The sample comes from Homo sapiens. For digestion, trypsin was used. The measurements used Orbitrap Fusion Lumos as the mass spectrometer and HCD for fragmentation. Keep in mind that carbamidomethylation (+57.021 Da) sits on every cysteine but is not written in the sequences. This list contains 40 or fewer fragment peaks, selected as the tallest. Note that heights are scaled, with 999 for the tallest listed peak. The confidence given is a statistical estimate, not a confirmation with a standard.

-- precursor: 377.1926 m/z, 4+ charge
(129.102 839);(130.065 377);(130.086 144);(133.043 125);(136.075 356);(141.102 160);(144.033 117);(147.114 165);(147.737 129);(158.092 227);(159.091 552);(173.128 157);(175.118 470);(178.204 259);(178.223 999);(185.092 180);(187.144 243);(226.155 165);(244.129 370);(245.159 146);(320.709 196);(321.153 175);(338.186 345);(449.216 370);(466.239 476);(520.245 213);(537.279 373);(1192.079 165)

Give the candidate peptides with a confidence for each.
KDPK[GG]EWAAQYR
Match probability: 95%

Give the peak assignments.
136.075 immonium Y, 158.092 y1-NH3, 159.091 immonium W, 175.118 y1, 244.129 b2, 321.153 y2-NH3, 338.186 y2, 449.216 y3-NH3, 466.239 y3, 520.245 y4-NH3, 537.279 y4

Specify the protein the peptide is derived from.
Melanoma-associated antigen D2 (MAGED2, Q9UNF1), residues 466 to 476.

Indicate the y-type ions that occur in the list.
y1, y2, y3 and y4.

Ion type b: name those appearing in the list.
b2.